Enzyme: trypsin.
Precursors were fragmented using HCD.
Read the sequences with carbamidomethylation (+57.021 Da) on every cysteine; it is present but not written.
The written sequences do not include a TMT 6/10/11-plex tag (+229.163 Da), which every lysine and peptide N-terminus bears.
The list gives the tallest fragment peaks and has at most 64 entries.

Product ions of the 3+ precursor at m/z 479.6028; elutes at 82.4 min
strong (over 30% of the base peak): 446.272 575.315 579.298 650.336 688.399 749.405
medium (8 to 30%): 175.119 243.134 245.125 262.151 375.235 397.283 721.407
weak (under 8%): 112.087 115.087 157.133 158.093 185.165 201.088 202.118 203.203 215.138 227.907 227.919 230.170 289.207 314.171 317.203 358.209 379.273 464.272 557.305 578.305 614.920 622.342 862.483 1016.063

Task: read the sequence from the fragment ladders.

From precursor m/z 479.6028 and charge 3+, the neutral mass comes to 1435.787 Da.

y ladder, starting at 19.018 for water plus a proton, read from the C-terminus:
y1 175.119: +156.101 = R
y2 262.151: +87.032 = S
y3 375.235: +113.084 = L/I
y4 446.272: +71.037 = A
y5 575.315: +129.043 = E
y6 688.399: +113.084 = L/I
From the final y ion to the whole peptide (MH+): 748.39 = a gap (residues unknown)

b ladder, starting at 1.007 for a proton, read from the N-terminus:
b1 317.203: +316.196 = S with the terminal +229.16
b2 464.272: +147.069 = F
b3 579.298: +115.026 = D
b4 650.336: +71.038 = A
b5 749.405: +99.069 = V
b6 862.483: +113.078 = L/I

The spectrum is assigned to SFDAVLEALSR, calculated mass 1435.787 Da. Note that the steps do not separate L from I.

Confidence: confident, 99%
Peak annotations: 112.087 immonium R-NH3, 158.093 y1-NH3, 175.119 y1, 201.088 internal EA, 215.138 internal LE-CO, 230.170 intact tag, 243.134 internal LE, 245.125 y2-NH3, 262.151 y2, 289.207 a1, 314.171 internal LEA, 317.203 b1, 358.209 y3-NH3, 375.235 y3, 446.272 y4, 464.272 b2, 557.305 y5-H2O, 575.315 y5, 579.298 b3, 622.342 a4, 650.336 b4, 688.399 y6, 721.407 a5, 749.405 b5, 862.483 b6